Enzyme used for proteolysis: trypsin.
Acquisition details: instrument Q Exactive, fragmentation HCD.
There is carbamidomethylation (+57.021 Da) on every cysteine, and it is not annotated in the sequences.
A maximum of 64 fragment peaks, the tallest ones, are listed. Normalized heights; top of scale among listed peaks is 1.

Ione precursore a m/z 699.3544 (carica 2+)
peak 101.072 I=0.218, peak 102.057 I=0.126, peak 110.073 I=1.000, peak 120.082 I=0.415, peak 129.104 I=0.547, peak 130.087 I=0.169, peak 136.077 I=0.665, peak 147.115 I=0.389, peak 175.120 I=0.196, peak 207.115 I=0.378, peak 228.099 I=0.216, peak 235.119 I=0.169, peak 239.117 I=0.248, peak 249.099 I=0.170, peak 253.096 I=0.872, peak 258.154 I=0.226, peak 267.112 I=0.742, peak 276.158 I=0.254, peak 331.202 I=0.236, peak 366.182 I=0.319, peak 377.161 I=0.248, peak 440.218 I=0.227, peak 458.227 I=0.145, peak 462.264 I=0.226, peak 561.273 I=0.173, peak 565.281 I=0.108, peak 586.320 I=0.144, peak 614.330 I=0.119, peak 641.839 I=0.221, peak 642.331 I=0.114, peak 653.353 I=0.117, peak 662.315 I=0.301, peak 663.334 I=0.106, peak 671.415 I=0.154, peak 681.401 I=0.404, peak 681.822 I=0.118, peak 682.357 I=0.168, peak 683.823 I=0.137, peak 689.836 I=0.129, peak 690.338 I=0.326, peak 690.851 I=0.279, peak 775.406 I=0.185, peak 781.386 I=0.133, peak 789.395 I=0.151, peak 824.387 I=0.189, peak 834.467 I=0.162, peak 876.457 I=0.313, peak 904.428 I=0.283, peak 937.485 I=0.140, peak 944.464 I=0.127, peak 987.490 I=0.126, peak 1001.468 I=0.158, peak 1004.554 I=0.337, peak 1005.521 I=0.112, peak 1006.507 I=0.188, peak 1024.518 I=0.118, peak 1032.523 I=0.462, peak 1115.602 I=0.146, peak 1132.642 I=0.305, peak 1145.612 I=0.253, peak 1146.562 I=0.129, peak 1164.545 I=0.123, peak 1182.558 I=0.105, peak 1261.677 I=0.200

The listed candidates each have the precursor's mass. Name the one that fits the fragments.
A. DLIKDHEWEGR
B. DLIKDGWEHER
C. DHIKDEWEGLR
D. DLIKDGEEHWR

C. How many b and y ions does each candidate match? 2 for A, 2 for B, 8 for C and 2 for D.

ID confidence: firm, 99%
Explained peaks: [(175.120, "y(1)"), (789.395, "y(6)"), (904.428, "y(7)"), (1032.523, "y(8)"), (1145.612, "y(9)"), (641.839, "y(10)^2"), (253.096, "b(2)"), (366.182, "b(3)"), (102.057, "immonium E"), (110.073, "immonium H")]